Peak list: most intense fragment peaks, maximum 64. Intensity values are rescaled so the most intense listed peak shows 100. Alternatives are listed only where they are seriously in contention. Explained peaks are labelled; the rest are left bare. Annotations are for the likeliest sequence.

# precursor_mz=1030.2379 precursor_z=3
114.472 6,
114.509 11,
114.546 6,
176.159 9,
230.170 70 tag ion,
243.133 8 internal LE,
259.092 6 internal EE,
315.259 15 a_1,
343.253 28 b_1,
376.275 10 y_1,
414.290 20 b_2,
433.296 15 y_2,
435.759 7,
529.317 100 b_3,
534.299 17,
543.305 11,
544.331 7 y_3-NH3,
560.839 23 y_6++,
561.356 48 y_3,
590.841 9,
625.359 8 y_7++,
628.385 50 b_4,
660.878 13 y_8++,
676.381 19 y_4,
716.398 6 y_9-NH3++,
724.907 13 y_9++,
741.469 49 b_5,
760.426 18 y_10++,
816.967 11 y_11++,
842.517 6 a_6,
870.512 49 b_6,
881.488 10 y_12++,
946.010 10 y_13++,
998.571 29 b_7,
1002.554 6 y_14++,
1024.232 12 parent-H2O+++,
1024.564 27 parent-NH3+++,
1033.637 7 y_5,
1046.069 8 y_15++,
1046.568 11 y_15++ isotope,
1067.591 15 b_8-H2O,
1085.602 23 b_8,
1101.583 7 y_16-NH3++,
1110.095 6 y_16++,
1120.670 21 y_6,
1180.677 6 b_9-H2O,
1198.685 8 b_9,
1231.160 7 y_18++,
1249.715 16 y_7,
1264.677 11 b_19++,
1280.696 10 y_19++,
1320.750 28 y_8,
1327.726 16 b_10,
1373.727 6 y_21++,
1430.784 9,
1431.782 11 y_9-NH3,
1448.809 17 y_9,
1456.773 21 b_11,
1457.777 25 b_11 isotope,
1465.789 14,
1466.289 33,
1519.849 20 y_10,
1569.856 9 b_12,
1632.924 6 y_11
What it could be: {"(tmt)-LADVLEQSLEELAQAESK(tmt)DQGK(tmt)": "firm, 99%"}
Chemical formula: C125[13C]12H229N30[15N]3O46
Calculated mass: 3087.6908 Da
Mass error: +0.3 ppm
Intensity explained: 88%
From protein: 2-aminomuconic semialdehyde dehydrogenase (Aldh8a1, Q8BH00)
Taxon: Mus musculus
Measured neutral mass: 3087.692 Da
Order taken from the database: none

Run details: This sample is of Mus musculus origin. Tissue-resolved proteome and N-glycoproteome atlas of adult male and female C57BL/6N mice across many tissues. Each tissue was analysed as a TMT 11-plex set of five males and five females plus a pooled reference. Conditions of this sample: strain: C57BL/6N; sex: male and female mixed in TMT set. Cleaved with trypsin. The mass spectrometer used was Orbitrap Exploris 240, with HCD as the fragmentation method.